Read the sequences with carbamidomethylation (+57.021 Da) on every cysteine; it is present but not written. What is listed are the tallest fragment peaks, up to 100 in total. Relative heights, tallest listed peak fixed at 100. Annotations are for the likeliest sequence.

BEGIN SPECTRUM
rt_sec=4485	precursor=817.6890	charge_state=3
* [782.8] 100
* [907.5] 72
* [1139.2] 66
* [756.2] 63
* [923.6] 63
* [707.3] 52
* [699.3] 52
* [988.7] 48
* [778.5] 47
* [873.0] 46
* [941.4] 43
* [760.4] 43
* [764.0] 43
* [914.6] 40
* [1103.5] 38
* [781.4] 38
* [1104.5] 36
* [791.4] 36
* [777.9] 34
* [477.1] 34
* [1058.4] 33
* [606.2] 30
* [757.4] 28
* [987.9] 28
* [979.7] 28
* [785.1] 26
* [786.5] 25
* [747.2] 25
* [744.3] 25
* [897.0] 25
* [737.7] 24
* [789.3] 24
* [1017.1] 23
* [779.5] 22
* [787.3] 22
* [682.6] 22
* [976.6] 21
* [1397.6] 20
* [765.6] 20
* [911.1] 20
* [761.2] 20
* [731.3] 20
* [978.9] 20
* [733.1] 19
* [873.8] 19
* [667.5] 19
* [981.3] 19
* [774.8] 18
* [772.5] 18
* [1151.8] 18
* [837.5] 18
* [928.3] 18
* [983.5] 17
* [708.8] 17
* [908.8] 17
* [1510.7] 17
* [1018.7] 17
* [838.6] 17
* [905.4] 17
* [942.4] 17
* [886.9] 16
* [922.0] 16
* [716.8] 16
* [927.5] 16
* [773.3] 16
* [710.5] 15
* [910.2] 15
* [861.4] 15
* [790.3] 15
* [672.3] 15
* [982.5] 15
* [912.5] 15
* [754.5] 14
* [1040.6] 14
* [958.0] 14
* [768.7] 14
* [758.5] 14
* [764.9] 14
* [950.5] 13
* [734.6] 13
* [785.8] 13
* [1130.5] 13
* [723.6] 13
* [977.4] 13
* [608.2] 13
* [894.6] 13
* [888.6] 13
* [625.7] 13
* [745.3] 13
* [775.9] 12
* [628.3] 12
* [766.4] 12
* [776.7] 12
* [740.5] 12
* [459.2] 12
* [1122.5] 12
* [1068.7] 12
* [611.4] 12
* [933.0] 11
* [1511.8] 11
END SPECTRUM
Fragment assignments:
mz,ion
477.1,y_4
606.2,y_5
707.3,y_6
778.5,y_7
941.4,y_8
459.2,b_4
981.3,b_8
1397.6,b_12
699.3,b_12++
1510.7,b_13
756.2,b_13++
837.5,b_14++
873.0,b_15++
923.6,b_16++
1103.5,b_19++
1139.2,b_20++
914.6,b_16-H2O++
987.9,b_17++ or y_17-H2O++
779.5,y_7 isotope
942.4,y_8 isotope
1511.8,b_13 isotope
Peptide call: ITDESM(+15.99)QCSSLEIYATECAAR
Conf.: very likely, 90%
Mods: oxidation on M6
Chemical formula: C98H159N27O40S3
Monoisotopic mass: 2450.0400 Da
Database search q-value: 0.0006
Species: Gallus gallus
Order not fixed by the main ion series: I1-E4, S5-C8, S9-E12, C18-A19

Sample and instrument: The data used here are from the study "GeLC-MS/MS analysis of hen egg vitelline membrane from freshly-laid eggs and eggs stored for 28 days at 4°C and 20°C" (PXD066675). Organism(s): Gallus gallus. Sample conditions: strain: Lohmann Tradition laying hens; material: egg vitelline membrane; time: 28 days storage; treatment: storage at 20 °C. The protease here was trypsin. The measurements were made on LTQ Orbitrap Velos. Fragments were measured at unit resolution, so match them within 0.5 m/z.